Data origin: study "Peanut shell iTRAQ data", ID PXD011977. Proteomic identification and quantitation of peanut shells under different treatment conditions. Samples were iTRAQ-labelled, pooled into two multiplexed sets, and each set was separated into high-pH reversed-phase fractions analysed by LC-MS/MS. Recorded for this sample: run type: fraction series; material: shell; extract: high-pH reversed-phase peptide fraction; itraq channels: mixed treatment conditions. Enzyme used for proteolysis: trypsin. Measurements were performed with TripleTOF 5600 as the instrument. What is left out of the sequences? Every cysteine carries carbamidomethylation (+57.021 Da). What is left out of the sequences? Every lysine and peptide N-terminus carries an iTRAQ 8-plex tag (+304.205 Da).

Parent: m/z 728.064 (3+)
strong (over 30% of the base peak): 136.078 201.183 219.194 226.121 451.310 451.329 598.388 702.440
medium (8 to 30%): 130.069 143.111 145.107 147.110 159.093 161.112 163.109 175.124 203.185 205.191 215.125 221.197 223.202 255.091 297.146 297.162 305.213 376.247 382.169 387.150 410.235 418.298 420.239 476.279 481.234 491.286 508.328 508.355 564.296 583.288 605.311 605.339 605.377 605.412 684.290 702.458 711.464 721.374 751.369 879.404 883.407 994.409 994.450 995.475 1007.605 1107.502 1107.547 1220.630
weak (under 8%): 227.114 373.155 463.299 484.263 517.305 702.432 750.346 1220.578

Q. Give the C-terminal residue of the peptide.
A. Lysine [K].

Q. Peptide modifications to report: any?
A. Yes. Modification list: deamidation on N1.

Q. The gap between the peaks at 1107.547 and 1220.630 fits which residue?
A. For a gap of 113.083, the match is leucine or isoleucine (L/I), with residue mass 113.084.

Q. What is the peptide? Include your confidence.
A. N[+0.9840]SGWEDLIFIPPGK
Confidence: very strong, 99%

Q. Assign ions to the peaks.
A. 159.093: W immonium, 305.213: whole tag, 420.239: b1, 451.310: y1, 564.296: b3, 702.440: y4, 879.404: b5, 994.450: b6, 1107.547: b7, 1220.630: b8